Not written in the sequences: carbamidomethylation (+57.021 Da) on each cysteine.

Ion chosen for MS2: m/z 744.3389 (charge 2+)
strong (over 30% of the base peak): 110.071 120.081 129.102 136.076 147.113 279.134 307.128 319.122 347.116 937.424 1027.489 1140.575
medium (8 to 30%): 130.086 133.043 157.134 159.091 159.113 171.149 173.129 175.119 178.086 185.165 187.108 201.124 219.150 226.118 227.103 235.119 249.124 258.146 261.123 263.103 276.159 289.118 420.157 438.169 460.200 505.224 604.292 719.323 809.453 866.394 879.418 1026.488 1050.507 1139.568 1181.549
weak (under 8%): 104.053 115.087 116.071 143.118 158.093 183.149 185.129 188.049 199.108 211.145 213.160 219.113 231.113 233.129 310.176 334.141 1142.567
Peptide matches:
  (+42.01)-TYMLAFDVNDEK (75%)
  something unlisted (25%)
Precursor neutral mass: 1486.663 Da
Annotation:
ion	m/z
immonium F	120.081
b2+	307.128
a2+	279.134
immonium Y	136.076
y1-H2O+	129.102
y8+	937.424
y1+	147.113
y9+	1050.507
y7+	866.394
y1-NH3+	130.086
b3+	438.169
y5+	604.292
y6+	719.323
b2-H2O+	289.118
y10+	1181.549
y4+	505.224
FD internal	263.103
y2-H2O+	258.146
LA-CO internal	157.134
b3-H2O+	420.157
LA internal	185.129
immonium M	104.053
AF internal	219.113
a1+	116.071
AFD internal	334.141

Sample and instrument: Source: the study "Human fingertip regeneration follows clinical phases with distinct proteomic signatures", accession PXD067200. Derived from Homo sapiens. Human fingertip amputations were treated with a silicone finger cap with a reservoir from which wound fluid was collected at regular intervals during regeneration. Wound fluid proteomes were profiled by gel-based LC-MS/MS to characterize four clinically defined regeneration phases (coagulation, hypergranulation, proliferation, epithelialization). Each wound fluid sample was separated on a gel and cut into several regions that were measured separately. Conditions of this sample: material: wound fluid; clinical group: fingertip amputation wound; treatment: silicone finger cap. The protease here was trypsin. Instrument: Q Exactive HF.